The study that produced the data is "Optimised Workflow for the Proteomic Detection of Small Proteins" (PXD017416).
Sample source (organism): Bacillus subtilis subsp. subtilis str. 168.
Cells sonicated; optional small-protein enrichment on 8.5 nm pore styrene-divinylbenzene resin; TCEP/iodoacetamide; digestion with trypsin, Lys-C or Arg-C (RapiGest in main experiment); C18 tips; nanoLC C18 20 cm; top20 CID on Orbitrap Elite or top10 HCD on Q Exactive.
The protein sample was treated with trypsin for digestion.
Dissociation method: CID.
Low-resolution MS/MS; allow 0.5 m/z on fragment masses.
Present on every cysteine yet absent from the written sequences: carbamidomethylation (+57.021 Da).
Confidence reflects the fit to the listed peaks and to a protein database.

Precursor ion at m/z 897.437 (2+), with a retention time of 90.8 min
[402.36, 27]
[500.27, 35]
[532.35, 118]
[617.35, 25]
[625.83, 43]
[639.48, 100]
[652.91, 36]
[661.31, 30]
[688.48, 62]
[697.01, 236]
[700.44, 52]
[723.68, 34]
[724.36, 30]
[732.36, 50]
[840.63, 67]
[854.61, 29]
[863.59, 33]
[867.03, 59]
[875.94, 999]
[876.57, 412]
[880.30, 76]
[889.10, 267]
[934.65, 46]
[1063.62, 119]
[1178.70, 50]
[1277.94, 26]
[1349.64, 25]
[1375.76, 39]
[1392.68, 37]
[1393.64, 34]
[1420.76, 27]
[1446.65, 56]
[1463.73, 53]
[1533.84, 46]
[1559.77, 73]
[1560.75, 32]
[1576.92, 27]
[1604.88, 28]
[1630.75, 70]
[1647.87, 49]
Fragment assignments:
402.36 → y4
500.27 → b5-NH3
532.35 → y10^2
625.83 → b11^2
639.48 → y12^2
661.31 → b12^2
697.01 → y13^2 or b13^2
700.44 → y7
732.36 → b14^2
840.63 → y16^2
863.59 → y8
934.65 → y9
1063.62 → y10
1178.70 → y11
1392.68 → b13
1393.64 → b13 13C
1446.65 → b14-NH3
1463.73 → b14
1559.77 → b15-NH3
1576.92 → b15
1630.75 → b16-NH3
1647.87 → b16
Putative peptide: [Carbamyl]-ATADDVDEAYRAAALAK
Conf.: 85%
Other candidates: something else (prob. 15%)
Mods: carbamylation on the N-terminus
Chemical formula: C75H120N22O29
Calculated monoisotopic mass: 1792.8592 Da
Intensity explained: 38%
Cleavages seen: 13 of 16
Neutral mass: 1792.859 Da
Order not fixed by the main ion series: T2-D5